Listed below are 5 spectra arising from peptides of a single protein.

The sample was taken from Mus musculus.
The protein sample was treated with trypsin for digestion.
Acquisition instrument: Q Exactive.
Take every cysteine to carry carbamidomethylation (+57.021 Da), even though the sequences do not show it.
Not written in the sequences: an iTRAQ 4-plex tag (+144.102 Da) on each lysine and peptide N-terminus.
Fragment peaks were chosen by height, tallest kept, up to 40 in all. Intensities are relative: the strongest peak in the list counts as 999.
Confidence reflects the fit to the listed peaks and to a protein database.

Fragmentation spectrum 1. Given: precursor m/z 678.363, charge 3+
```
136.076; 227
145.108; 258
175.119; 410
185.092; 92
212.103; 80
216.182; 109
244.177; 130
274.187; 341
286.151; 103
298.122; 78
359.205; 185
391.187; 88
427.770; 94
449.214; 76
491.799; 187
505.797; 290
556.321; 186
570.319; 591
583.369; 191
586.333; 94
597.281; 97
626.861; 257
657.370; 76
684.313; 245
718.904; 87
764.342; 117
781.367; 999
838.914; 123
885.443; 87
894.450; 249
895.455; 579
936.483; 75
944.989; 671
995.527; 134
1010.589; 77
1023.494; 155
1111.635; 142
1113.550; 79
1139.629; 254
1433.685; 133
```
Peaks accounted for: y1 (175.119), y4 (597.281), y5 (684.313), y6 (781.367), y6^2+ (391.187), y7 (894.450), y8 (1023.494), y12 (1433.685), y14^2+ (838.914), y15^2+ (895.455), b1 (244.177), b8 (1010.589), b8^2+ (505.797), b9 (1139.629), b9^2+ (570.319), b10^2+ (626.861), b12^2+ (718.904), y2-NH3 (286.151), y3-NH3 (449.214), y6-NH3 (764.342), b4-NH3 (583.369), a1 (216.182), a9 (1111.635), int PS (185.092), int PN (212.103), imm(Y) (136.076), whole tag (145.108)
Best candidate: VLSRPNAQELPSMYQR [0.99]

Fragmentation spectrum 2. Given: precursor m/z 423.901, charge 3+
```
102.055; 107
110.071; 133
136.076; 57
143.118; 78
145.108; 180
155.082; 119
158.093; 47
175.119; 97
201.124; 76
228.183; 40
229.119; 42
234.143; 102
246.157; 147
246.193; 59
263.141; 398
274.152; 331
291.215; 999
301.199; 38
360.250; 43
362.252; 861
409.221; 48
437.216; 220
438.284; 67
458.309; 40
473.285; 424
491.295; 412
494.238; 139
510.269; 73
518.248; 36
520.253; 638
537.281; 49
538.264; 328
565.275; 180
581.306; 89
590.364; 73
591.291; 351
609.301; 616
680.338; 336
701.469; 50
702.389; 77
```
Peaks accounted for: y1 (291.215), y2 (362.252), y3 (491.295), y4 (590.364), b1 (274.152), b2 (437.216), b3 (538.264), b4 (609.301), b5 (680.338), y3-H2O (473.285), b3-H2O (520.253), b4-H2O (591.291), a1 (246.157), a2 (409.221), a3 (510.269), a4 (581.306), int VE-CO (201.124), int VE (229.119), imm(E) (102.055), imm(Y) (136.076), whole tag (145.108)
Best candidate: EYTAAVEAK [0.99]

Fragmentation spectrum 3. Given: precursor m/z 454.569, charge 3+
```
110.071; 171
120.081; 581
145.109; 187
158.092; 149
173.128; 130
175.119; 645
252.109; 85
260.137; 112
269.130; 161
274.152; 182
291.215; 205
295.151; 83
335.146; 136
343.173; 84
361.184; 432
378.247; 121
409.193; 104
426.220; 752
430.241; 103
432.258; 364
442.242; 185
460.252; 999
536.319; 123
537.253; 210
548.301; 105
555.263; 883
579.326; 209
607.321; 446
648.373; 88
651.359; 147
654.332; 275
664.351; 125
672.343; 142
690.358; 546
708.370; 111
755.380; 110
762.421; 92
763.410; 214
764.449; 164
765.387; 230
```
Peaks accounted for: y1 (175.119), y4 (426.220), y5 (555.263), y6 (654.332), y7 (755.380), b1 (274.152), b2 (361.184), b3 (460.252), b4 (607.321), b5 (708.370), y1-NH3 (158.092), y2-NH3 (295.151), y4-NH3 (409.193), y5-H2O (537.253), y5-H2O^2+ (269.130), b2-H2O (343.173), b3-H2O (442.242), b5-H2O (690.358), a3 (432.258), a4 (579.326), int GGH (252.109), imm(H) (110.071), imm(F) (120.081), whole tag (145.109)
Best candidate: ESVFTVEGGHR [0.99]

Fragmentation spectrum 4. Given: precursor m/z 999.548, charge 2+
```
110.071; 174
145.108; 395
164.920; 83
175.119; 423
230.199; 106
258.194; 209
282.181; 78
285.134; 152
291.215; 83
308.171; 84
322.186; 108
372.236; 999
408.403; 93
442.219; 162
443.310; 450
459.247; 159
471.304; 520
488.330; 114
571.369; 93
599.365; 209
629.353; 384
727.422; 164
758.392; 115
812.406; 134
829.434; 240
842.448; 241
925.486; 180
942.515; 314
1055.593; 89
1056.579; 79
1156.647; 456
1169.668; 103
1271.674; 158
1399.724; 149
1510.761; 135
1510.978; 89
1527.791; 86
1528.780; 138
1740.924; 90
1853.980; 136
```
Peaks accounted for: y1 (175.119), y2 (322.186), y3 (459.247), y5 (629.353), y6 (758.392), y7 (829.434), y8 (942.515), y9 (1055.593), y10 (1156.647), y11 (1271.674), y12 (1399.724), y13 (1527.791), b1 (258.194), b3 (372.236), b4 (471.304), b5 (599.365), b6 (727.422), b7 (842.448), b9 (1056.579), b10 (1169.668), y3-NH3 (442.219), y7-NH3 (812.406), y13-NH3 (1510.761), b8-H2O (925.486), a1 (230.199), a4 (443.310), a5 (571.369), int HF (285.134), int GLH (308.171), imm(H) (110.071), whole tag (145.108)
Best candidate: IGGVQQDTILAEGLHFR [0.99]

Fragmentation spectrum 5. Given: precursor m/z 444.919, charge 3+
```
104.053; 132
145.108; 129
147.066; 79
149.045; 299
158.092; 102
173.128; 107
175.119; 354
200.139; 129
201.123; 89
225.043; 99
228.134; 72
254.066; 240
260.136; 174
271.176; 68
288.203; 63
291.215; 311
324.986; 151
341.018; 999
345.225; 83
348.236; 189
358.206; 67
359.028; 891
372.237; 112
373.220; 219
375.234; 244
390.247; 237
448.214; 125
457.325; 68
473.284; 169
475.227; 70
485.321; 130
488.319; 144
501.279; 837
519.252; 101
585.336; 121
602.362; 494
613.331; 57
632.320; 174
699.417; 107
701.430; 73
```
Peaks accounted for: y1 (175.119), y2 (288.203), y3 (375.234), y4 (488.319), y5 (602.362), y6 (701.430), b1 (260.136), b2 (373.220), b3 (501.279), b4 (632.320), y1-NH3 (158.092), y2-NH3 (271.176), y3-NH3 (358.206), y5-NH3 (585.336), a2 (345.225), a3 (473.284), int IS-CO (173.128), int NI-CO (200.139), int IS (201.123), int NI (228.134), imm(M) (104.053), whole tag (145.108)
Best candidate: DLQMVNISLR [0.99]

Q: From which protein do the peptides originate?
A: Prohibitin-2 (Phb2, O35129).

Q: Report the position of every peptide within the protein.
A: ESVFTVEGGHR (38-48), IGGVQQDTILAEGLHFR (55-71), DLQMVNISLR (98-107), VLSRPNAQELPSMYQR (108-123), EYTAAVEAK (192-200).

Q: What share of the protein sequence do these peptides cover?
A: 63 out of 299 residues (21%).